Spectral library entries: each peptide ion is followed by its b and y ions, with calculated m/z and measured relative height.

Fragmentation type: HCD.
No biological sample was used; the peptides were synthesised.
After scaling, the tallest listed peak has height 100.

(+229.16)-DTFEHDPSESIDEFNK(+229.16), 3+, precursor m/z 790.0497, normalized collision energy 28
345.197	4	b1
376.276	21	y1
430.211	18	b5²⁺
446.245	2	b2
487.724	100	b6²⁺
490.319	37	y2
536.251	9	b7²⁺
579.767	14	b8²⁺
593.313	6	b3
637.387	39	y3
644.288	35	b9²⁺
687.804	40	b10²⁺
697.854	34	y10²⁺
722.356	30	b4
744.346	9	b11²⁺
755.367	3	y11²⁺
766.430	32	y4
801.860	46	b12²⁺
823.897	3	y12²⁺
859.415	18	b5
866.381	33	b13²⁺
881.457	62	y5
939.915	7	b14²⁺
974.442	65	b6
994.541	15	y6
996.937	3	b15²⁺
1081.573	28	y7
1210.615	7	y8
1297.647	6	y9
1394.700	18	y10
1509.727	3	y11

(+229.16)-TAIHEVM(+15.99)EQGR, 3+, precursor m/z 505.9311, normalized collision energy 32
175.119	4	y1
232.140	4	y2
318.642	2	y5²⁺
326.703	83	b4²⁺
331.218	2	b1
360.199	12	y3
368.176	2	y6²⁺
391.224	100	b5²⁺
402.255	21	b2
440.758	22	b6²⁺
489.242	19	y4
501.227	13	y8²⁺
514.276	9	b7²⁺
515.339	96	b3
578.797	5	b8²⁺
636.277	27	y5
642.826	2	b9²⁺
652.398	14	b4
671.337	37	b10²⁺
735.345	26	y6
781.441	5	b5
864.388	21	y7
880.509	2	b6
1001.447	2	y8

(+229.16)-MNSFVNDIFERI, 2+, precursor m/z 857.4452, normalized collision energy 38
132.102	2	y1
288.203	41	y2
361.211	47	b1
417.246	7	y3
475.254	34	b2
562.286	38	b3
564.314	64	y4
677.398	100	y5
709.354	56	b4
791.898	11	b11²⁺
808.422	38	b5
906.468	13	y7
922.465	14	b6
1005.536	10	y8
1037.492	98	b7
1150.576	18	b8
1152.605	13	y9
1239.637	13	y10
1297.645	6	b9
1353.680	15	y11
1426.687	10	b10

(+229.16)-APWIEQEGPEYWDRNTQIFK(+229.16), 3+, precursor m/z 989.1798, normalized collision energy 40
301.207	100	b1
376.276	47	y1
398.260	14	b2
523.344	41	y2
568.343	23	y7²⁺
584.339	35	b3
625.856	2	y8²⁺
636.428	15	y3
697.423	19	b4
718.896	2	y9²⁺
764.487	7	y4
800.428	7	y10²⁺
826.466	18	b5
865.534	7	y5
913.475	4	y12²⁺
941.986	9	y13²⁺
954.525	9	b6
979.577	12	y6
1006.507	2	y14²⁺
1070.537	3	y15²⁺
1083.567	8	b7
1135.058	3	y16²⁺
1140.589	5	b8
1191.600	1	y17²⁺
1333.166	2	y19²⁺
1366.684	2	b10

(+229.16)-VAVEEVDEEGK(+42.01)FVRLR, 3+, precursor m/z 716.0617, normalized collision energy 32
175.119	30	y1
288.203	7	y2
329.239	23	b1
400.276	16	b2
459.288	38	y7²⁺
499.344	13	b3
523.809	33	y8²⁺
588.330	100	y9²⁺
628.387	15	b4
695.378	22	y11²⁺
757.429	40	b5
759.899	12	y12²⁺
856.498	12	b6
909.473	28	y15²⁺
929.991	16	b14²⁺
971.525	36	b7
986.533	17	b15²⁺
1100.567	10	b8